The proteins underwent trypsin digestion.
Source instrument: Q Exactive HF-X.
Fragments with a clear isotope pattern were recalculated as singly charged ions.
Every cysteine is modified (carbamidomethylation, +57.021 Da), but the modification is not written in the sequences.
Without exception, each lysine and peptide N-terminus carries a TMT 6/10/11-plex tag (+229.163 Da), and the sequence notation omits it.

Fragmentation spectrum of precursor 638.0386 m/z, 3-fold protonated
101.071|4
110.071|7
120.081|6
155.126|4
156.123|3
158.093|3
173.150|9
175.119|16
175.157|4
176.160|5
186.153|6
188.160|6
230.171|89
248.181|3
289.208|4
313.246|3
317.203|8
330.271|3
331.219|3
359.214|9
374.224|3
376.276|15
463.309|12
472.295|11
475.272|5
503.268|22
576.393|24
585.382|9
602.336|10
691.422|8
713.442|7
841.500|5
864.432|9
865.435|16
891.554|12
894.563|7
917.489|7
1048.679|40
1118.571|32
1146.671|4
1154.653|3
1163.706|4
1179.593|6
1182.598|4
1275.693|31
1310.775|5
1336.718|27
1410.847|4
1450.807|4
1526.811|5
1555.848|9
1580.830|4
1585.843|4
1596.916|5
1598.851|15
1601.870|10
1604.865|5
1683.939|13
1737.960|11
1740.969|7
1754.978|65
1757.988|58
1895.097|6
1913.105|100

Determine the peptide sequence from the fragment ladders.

The precursor m/z of 638.0386 at charge 3+ translates to a neutral mass of 1911.094 Da.

The y ions, taken from the C-terminus, build up from water plus a proton (19.018):
y1 376.276: +357.258 = K(+229.16)
y2 463.309: +87.033 = S
y3 576.393: +113.084 = L/I
y4 691.422: +115.029 = D
y5 1048.679: +357.257 = K(+229.16)
y6 1163.706: +115.027 = D
y7 1310.775: +147.069 = F
Interval from the last y ion to the full peptide (MH+): 601.33 = a gap consistent with W + W, after taking off the terminal +229.16

The b ladder begins at 1.007 (a proton) and is read from the N-terminus:
b1 317.203: +316.196 = S with the terminal +229.16
b2 374.224: +57.021 = G
b3 503.268: +129.044 = E
b4 602.336: +99.068 = V
b6 864.432: +262.096 = a mass that would fit D + F, or M + M
b8 1336.718: +472.286 = a mass that would fit D + K(+229.16)
Beyond the last b ion, up to the whole peptide (MH+, less water): 557.37 = residues not identified by this step

Record: peptide SGEVFDKDLSK, matched; mass 1911.092 Da, calculated. The ladders do not distinguish L from I.

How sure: very high, 99%
Annotation: immonium F 120.081, whole tag 230.171, a(1) 289.208, b(1) 317.203, b(2) 374.224, y(1) 376.276, y(2) 463.309, a(3) 475.272, b(3) 503.268, y(3) 576.393, b(4) 602.336, y(4) 691.422, b(6) 864.432, y(5) 1048.679, y(6)-NH3 1146.671, y(6) 1163.706, y(7) 1310.775, b(8) 1336.718